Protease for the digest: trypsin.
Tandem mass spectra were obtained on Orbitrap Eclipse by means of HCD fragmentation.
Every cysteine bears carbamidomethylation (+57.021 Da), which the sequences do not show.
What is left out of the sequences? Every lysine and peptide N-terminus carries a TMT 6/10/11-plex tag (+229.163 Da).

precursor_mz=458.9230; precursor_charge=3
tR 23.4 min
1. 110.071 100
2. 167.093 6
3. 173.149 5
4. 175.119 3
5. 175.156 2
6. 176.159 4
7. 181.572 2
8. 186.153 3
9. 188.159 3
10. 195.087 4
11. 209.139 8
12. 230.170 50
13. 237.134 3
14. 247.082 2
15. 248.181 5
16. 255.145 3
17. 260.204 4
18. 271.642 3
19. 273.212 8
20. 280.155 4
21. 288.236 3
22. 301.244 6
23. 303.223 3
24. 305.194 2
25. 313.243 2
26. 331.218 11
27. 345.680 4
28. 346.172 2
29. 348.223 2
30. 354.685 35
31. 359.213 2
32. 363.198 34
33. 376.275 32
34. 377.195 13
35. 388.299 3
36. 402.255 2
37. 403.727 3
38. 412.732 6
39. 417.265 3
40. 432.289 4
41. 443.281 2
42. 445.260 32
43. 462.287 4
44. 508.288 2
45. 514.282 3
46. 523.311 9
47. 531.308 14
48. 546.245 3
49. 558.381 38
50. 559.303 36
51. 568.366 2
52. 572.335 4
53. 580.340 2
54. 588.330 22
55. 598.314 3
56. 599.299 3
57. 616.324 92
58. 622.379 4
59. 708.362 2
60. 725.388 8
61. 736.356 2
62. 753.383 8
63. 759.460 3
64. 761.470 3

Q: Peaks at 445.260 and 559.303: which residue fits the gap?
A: The gap amounts to 114.043; the matching residue is asparagine (N) at residue mass 114.043.

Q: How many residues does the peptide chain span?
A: 8 residues in total.

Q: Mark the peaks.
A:
  376.275 y1
  523.311 y2
  622.379 y3
  331.218 b1
  445.260 b2
  559.303 b3
  616.324 b4
  753.383 b5
  377.195 b5^2
  558.381 y3-CH4SO
  598.314 b4-H2O
  599.299 b4-NH3
  736.356 b5-NH3
  303.223 a1
  417.265 a2
  531.308 a3
  588.330 a4
  725.388 a5
  167.093 internal GH-CO
  195.087 internal GH
  209.139 internal HV-CO
  237.134 internal HV
  110.071 Imm-H
  230.170 cleaved tag

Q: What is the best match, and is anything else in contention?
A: TNNGHVM(+15.99)K
Certainty: confident, 99%

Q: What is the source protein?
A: Inactive dipeptidyl peptidase 10 (Dpp10, Q6NXK7), residues 99 to 106.